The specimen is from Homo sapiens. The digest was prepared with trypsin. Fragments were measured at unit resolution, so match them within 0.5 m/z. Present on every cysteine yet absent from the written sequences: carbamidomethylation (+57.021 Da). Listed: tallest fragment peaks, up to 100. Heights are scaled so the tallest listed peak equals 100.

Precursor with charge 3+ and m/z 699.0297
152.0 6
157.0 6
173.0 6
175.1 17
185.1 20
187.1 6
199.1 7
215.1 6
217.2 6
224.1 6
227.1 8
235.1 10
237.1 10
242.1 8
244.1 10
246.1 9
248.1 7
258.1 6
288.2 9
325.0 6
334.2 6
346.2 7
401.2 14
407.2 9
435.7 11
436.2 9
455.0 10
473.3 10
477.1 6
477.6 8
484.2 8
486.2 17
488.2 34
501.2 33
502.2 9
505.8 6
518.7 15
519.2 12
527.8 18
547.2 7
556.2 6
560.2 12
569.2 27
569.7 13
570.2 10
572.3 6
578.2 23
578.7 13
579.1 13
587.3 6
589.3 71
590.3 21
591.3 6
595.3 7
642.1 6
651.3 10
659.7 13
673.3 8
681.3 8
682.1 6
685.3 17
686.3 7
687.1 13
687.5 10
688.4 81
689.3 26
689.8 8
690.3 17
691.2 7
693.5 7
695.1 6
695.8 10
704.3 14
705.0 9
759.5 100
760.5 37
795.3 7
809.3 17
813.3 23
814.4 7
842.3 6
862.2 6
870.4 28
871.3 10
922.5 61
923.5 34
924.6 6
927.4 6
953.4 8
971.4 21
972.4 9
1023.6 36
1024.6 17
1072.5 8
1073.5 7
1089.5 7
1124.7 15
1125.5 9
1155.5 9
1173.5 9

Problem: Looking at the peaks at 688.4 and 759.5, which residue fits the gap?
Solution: Peak-to-peak difference 71.1; matches alanine (A), residue mass 71.0.

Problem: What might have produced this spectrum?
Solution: SRQEPSQGTTTYAVTSILR
Assignment confidence: 99%

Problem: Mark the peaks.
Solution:
175.1  y1
227.1  b2-NH3
244.1  b2
288.2  y2
401.2  y3
407.2  b7++
435.7  b8++
473.3  a4
484.2  b4-NH3
486.2  b9++
488.2  y4
501.2  b4
502.2  b4 M+1
527.8  b10-H2O++
572.3  y5-NH3
578.2  b11-H2O++
587.3  b11++
589.3  y5
590.3  y5 M+1
685.3  b6
686.3  b6 M+1
688.4  y6
689.3  y6 M+1
704.3  b13++
759.5  y7
760.5  y7 M+1
813.3  b7
814.4  b7 M+1
842.3  a8
870.4  b8
871.3  b8 M+1
922.5  y8
923.5  y8 M+1
953.4  b9-H2O
971.4  b9
972.4  b9 M+1
1023.6  y9
1024.6  y9 M+1
1072.5  b10
1073.5  b10 M+1
1124.7  y10
1125.5  y10 M+1
1173.5  b11

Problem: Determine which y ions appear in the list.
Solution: y1, y2, y3, y4, y5, y6, y7, y8, y9 and y10.

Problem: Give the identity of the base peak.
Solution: The peak at m/z 759.5 is y7: the last 7 residues (AVTSILR), charge 1+.